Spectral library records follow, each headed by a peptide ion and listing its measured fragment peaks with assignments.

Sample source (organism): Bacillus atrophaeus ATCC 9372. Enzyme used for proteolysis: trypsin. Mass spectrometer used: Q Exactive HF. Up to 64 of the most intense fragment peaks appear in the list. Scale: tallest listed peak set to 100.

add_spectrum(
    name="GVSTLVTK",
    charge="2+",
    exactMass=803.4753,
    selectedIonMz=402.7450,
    mass_to_charge=[129.102, 72.081, 86.097, 157.097, 120.081, 147.113, 84.081, 136.076, 648.391, 248.159, 130.086, 175.119, 185.081, 288.203, 249.134, 284.161, 246.181, 157.013, 347.228, 102.055, 302.170, 60.045, 129.018, 70.066, 460.313, 185.164, 84.045, 110.071, 359.261, 257.642, 308.123, 215.138, 259.153, 249.160, 334.173, 201.122, 197.129, 59.562, 267.107, 88.040, 193.097, 432.281, 221.092, 139.003, 231.125, 104.053, 189.086, 244.129, 171.076, 266.161, 314.205, 289.131, 502.286, 60.057, 352.843, 202.106, 230.147, 587.352, 309.840, 212.370, 373.245, 579.349, 132.670, 666.387],
    y=[100, 40, 20, 18, 18, 17, 17, 13, 13, 13, 10, 9, 9, 9, 8, 8, 7, 6, 6, 6, 5, 5, 5, 5, 5, 4, 4, 3, 3, 3, 3, 3, 3, 3, 3, 3, 2, 2, 2, 2, 2, 2, 2, 2, 2, 2, 2, 2, 2, 2, 2, 2, 2, 2, 2, 2, 2, 2, 2, 2, 2, 2, 2, 2],
    annotation=["a2", "V immonium", "L/I immonium", "b2", "", "y1", "K-NH3 immonium", "", "y6", "y2", "y1-NH3", "", "", "", "", "int. STL-H2O", "", "", "y3", "", "int. STL", "S immonium", "", "", "y4", "", "", "", "", "", "", "int. TL", "", "", "", "int. VT", "int. TL-H2O", "", "", "", "", "", "", "", "", "", "int. ST", "b3", "int. ST-H2O", "", "int. TLV", "", "", "", "", "", "y2-H2O", "", "", "", "", "", "", ""]
)
How sure: high

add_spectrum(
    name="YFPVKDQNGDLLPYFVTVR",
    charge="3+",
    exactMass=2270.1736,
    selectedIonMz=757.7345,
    mass_to_charge=[881.488, 283.144, 621.372, 441.248, 967.485, 854.399, 981.030, 311.138, 784.436, 1080.565, 994.575, 427.704, 233.128, 1164.537, 345.213, 484.247, 261.123, 474.304, 175.119, 408.192, 884.468, 798.419, 701.404, 914.434, 515.319, 1107.657, 882.955, 950.460, 375.235, 1279.694, 197.128, 771.358, 169.133, 185.165, 1277.615, 213.160, 1636.835, 1063.539, 1171.594, 440.252, 698.326, 939.503, 987.967, 797.399, 829.387, 682.355, 658.282, 325.224, 1393.742, 747.906, 215.140, 475.737, 284.197, 798.931, 943.511, 1167.647, 242.150, 739.364, 864.462, 507.261, 883.974, 793.870, 856.420, 159.092],
    y=[100, 36, 18, 16, 15, 13, 11, 10, 10, 10, 10, 8, 8, 7, 6, 6, 6, 6, 5, 5, 4, 4, 4, 4, 4, 4, 4, 4, 4, 4, 3, 3, 3, 3, 3, 3, 3, 3, 3, 3, 3, 3, 3, 3, 2, 2, 2, 2, 2, 2, 2, 2, 2, 2, 2, 2, 2, 2, 2, 2, 2, 2, 2, 2],
    annotation=["y7", "a2", "y5", "y7++", "", "", "y17++", "b2", "y6", "", "y8", "", "int. PY-CO", "b10", "", "", "int. PY", "y4", "y1", "b3", "", "", "", "", "", "y9", "", "", "y3", "y11", "int. PV", "", "int. PV-CO", "", "b11", "", "y14", "", "", "int. PVKD", "", "", "", "", "", "int. PVKDQN", "", "int. PVK", "y12", "", "", "", "", "", "", "", "", "", "y7-NH3", "b4", "", "", "", ""]
)
How sure: high

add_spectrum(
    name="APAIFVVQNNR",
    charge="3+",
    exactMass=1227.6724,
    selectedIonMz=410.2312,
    mass_to_charge=[86.097, 531.263, 199.180, 120.081, 403.205, 592.291, 514.237, 219.149, 575.250, 630.330, 575.356, 705.378, 169.097, 175.119, 574.275, 500.288, 282.180, 129.102, 147.113, 599.353, 278.153, 429.248, 101.071, 325.223, 353.218, 674.409, 240.133, 464.233, 576.270, 472.292, 316.151, 110.071, 288.990, 141.102, 227.175, 387.201, 238.964, 446.182, 270.980, 513.254, 248.915, 297.135, 315.145, 386.180, 571.362, 254.183, 350.991, 101.060, 287.150, 272.134, 528.318, 486.272, 428.232, 496.229, 416.293, 130.086, 236.967, 392.810, 289.162, 247.144, 104.053, 530.379, 266.925, 320.829],
    y=[100, 53, 49, 39, 28, 26, 25, 24, 23, 22, 20, 17, 16, 16, 16, 15, 13, 13, 13, 13, 11, 11, 11, 11, 9, 9, 9, 9, 9, 8, 8, 8, 8, 7, 7, 7, 7, 6, 6, 6, 6, 6, 6, 6, 6, 6, 5, 5, 5, 5, 5, 5, 4, 4, 4, 4, 4, 4, 4, 4, 4, 4, 4, 4],
    annotation=["L/I immonium", "y4", "", "F immonium", "y3", "", "y4-NH3", "int. FV-CO", "", "y5", "", "", "b2", "y1", "", "b5", "int. PAI", "", "", "b6", "", "int. PAIF", "Q immonium", "a4", "b4", "", "b3", "", "", "a5", "", "", "", "a2", "", "", "", "", "", "y4-H2O", "", "", "", "y3-NH3", "a6", "", "", "", "", "y2-NH3", "int. PAIFV", "", "", "", "", "", "", "", "y2", "int. FV", "", "", "", ""]
)
How sure: high

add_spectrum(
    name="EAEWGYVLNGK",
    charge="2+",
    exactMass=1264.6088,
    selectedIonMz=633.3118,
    mass_to_charge=[750.413, 159.091, 936.483, 187.107, 431.260, 318.176, 530.329, 102.055, 215.102, 183.076, 723.390, 173.092, 129.102, 201.087, 136.075, 693.394, 722.387, 155.081, 555.217, 330.129, 204.133, 935.471, 213.086, 120.081, 626.816, 460.238, 320.158, 298.118, 312.118, 301.149, 537.312, 130.065, 414.232, 130.050, 468.742, 284.123, 733.383, 626.318, 694.387, 1065.514, 470.201, 498.195, 110.071, 490.205, 919.454, 175.119, 934.460, 316.128, 147.112, 187.087, 244.107, 839.425, 270.123, 512.249, 186.122, 361.698, 185.091, 189.112, 725.385, 193.097, 938.479, 918.456, 518.204, 183.149],
    y=[100, 66, 63, 51, 49, 47, 39, 39, 39, 34, 33, 33, 31, 31, 30, 26, 24, 22, 20, 19, 18, 17, 15, 15, 14, 14, 14, 14, 13, 12, 12, 12, 11, 11, 11, 10, 10, 10, 10, 10, 9, 9, 8, 8, 8, 8, 8, 8, 7, 7, 7, 7, 7, 7, 6, 6, 6, 6, 6, 6, 6, 5, 5, 5],
    annotation=["y7", "W immonium", "y8", "y2-NH3", "y4", "y3", "y5", "a1", "", "b2-H2O", "", "a2", "y1-H2O", "b2", "Y immonium", "y6", "", "", "b5-H2O", "b3", "y2", "", "", "", "", "y8-NH3++", "int. GYV", "int. EW-H2O", "b3-H2O", "y3-NH3", "", "", "y4-NH3", "", "", "", "y7-NH3", "", "", "", "", "b4-H2O", "", "", "y8-NH3", "", "", "int. EW", "y1", "", "int. WG", "", "", "", "y2-H2O", "", "", "", "", "", "", "", "", ""]
)
How sure: high